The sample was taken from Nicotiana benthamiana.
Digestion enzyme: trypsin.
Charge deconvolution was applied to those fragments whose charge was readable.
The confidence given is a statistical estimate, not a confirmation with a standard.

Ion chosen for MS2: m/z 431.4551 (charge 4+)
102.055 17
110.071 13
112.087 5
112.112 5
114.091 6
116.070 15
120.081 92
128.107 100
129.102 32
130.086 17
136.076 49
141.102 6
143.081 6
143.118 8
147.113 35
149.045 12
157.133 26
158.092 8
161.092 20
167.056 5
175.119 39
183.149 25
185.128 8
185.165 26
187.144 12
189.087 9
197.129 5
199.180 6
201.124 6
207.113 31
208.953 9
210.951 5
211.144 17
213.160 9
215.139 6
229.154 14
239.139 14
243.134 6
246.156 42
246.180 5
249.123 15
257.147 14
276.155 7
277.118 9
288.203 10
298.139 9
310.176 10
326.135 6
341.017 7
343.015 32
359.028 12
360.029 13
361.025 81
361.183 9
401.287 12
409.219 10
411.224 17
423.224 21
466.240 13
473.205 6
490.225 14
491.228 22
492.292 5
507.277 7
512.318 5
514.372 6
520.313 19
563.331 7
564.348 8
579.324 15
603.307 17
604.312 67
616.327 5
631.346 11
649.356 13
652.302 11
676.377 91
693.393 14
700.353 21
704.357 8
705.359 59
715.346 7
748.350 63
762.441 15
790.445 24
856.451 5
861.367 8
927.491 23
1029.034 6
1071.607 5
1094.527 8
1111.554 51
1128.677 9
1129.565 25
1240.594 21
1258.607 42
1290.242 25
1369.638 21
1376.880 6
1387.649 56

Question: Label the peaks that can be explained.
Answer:
mz,ion
175.119,y1
409.219,y3
700.353,y6
856.451,y7
927.491,y8
1129.565,y9
1258.607,y10
1387.649,y11
189.087,b2
158.092,y1-NH3
1111.554,y9-H2O
1240.594,y10-H2O
1369.638,y11-H2O
161.092,a2
102.055,Imm-E
110.071,Imm-H
112.087,Imm-R-NH3
120.081,Imm-F

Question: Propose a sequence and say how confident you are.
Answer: TSFEEW(+15.99)ARPGHFSR
Conf.: 85%
Competing matches: none